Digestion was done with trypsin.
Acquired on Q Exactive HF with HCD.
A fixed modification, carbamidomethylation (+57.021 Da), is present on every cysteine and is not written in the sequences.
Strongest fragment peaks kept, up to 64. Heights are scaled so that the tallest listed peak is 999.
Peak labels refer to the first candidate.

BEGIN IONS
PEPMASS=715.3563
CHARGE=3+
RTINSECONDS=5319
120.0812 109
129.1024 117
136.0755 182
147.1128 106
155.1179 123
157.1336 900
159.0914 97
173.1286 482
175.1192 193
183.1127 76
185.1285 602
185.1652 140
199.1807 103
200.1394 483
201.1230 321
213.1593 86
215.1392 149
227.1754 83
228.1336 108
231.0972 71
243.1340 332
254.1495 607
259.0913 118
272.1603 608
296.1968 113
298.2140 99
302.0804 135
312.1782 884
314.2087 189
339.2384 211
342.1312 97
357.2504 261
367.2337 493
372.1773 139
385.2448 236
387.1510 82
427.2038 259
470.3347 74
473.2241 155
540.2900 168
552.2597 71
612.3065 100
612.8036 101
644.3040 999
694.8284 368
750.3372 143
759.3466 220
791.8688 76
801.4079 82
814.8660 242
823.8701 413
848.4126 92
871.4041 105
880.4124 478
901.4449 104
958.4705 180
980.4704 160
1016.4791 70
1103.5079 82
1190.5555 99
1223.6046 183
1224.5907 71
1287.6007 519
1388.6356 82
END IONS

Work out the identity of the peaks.
175.12 y1, 312.18 y2, 427.20 y3, 540.29 y4, 1016.48 y8, 1103.51 y9, 552.26 y9^2, 1190.56 y10, 1287.60 y11, 644.30 y11^2, 1388.64 y12, 694.83 y12^2, 759.35 y13^2, 823.87 y14^2, 880.41 y15^2, 980.47 y17^2, 185.13 b2, 272.16 b3, 385.24 b4, 1223.60 y11-CH4SO, 612.31 y11-CH4SO^2, 750.34 y13-H2O^2, 791.87 y14-CH4SO^2, 814.87 y14-H2O^2, 848.41 y15-CH4SO^2, 871.40 y15-H2O^2, 254.15 b3-H2O, 367.23 b4-H2O, 157.13 a2, 357.25 a4, 173.13 internal LS-CO, 183.11 internal LS-H2O, 199.18 internal IL-CO, 201.12 internal LS, 215.14 internal LE-CO, 227.18 internal IL, 231.10 internal ET, 243.13 internal LE, 259.09 internal EE, 296.20 internal LSI-H2O, 314.21 internal LSI, 372.18 internal LEE, 387.15 internal PSSD, 473.22 internal LEET, 612.80 y11-CH4SO^2 isotope

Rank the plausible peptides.
ALSILEETPSSDTM(ox)LLDHR (confidence 0.99)

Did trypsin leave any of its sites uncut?
No missed sites.

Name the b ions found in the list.
b2, b3 and b4.